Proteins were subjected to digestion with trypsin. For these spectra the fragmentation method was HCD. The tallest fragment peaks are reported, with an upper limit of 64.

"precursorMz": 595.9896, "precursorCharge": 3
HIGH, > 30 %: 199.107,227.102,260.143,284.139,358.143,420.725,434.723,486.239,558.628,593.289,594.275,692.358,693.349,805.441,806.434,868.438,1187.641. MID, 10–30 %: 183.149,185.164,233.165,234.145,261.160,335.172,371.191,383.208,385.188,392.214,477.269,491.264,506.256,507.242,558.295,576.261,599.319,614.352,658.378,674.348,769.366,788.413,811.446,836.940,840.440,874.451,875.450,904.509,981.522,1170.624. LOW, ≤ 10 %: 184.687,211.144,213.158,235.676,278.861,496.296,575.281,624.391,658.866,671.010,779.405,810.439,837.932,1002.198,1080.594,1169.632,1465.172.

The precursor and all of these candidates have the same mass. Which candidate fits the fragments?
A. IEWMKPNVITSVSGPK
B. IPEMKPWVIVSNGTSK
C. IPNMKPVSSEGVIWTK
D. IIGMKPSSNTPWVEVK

B
Ion matches (b and y): 1 for A, 14 for B, 3 for C and 1 for D.

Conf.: very high, 99%
Matched peaks: {"a2": 183.149, "b2": 211.144, "y2": 234.145, "internal-PEM": 358.143, "internal-PWV": 383.208, "y4": 392.214, "internal-PEMK": 486.239, "b8^2+": 491.264, "y5": 506.256, "y15^3+": 558.295, "y15^3+ M+1": 558.628, "y6-18": 575.281, "y6-17": 576.261, "y6": 593.289, "b5": 599.319, "y7-18": 674.348, "y7": 692.358, "internal-PEMKPW": 769.366, "y14-18^2+": 779.405, "y14^2+": 788.413, "y8": 805.441, "y15^2+": 836.940, "y9": 904.509, "b8": 981.522, "y11-18": 1169.632, "y11-17": 1170.624, "y11": 1187.641}